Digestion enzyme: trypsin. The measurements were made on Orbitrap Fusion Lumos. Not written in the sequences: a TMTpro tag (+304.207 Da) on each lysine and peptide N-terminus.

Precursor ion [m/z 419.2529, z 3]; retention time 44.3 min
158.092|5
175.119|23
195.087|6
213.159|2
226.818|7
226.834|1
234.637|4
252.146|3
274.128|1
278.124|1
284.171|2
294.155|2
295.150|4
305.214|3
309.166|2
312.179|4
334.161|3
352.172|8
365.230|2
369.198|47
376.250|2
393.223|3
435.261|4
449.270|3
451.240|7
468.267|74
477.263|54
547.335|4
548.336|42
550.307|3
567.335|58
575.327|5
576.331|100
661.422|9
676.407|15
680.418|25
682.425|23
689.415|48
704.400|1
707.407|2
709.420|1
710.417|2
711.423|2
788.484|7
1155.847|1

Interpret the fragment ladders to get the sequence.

Precursor m/z = 419.2529, charge = 3+, neutral mass = 1254.737 Da.

y ladder as read from the C-terminus, with water plus a proton (19.018) as the base:
y1 175.119: +156.101 = R
y2 312.179: +137.060 = H
y3 369.198: +57.019 = G
y4 468.267: +99.069 = V
y5 567.335: +99.068 = V
y6 680.418: +113.083 = L/I
End of the y ladder to MH+: 575.33 = tentatively D + R, after taking off the terminal +304.21, order unknown

Here is the b series, read from the N-terminus and starting from a proton (1.007):
b2 477.263: +476.256 = tentatively D + G, after taking off the terminal +304.21, order unknown
b3 576.331: +99.068 = V
b4 689.415: +113.084 = L/I
b5 788.484: +99.069 = V

That gives [476.256]VLVVGHR; these steps do not settle the rest. I and L are not distinguished.

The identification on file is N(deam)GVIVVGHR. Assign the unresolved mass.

(tmtpro)-N(deam)G accounts for the 476.256 gap (calc. 476.256).
Total: 1254.737 Da calculated, 1254.737 Da from the precursor.

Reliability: fairly high
Fragment assignments: 158.092 y1-17 | 175.119 y1 | 195.087 internal GH | 213.159 internal VI | 234.637 y4^2+ | 284.171 y5^2+ | 294.155 internal VGH | 295.150 y2-17 | 305.214 intact tag | 312.179 y2 | 352.172 y3-17 | 369.198 y3 | 393.223 internal VVGH | 449.270 a2 | 451.240 y4-17 | 468.267 y4 | 477.263 b2 | 548.336 a3 | 550.307 y5-17 | 567.335 y5 | 576.331 b3 | 661.422 a4 | 680.418 y6 | 689.415 b4 | 788.484 b5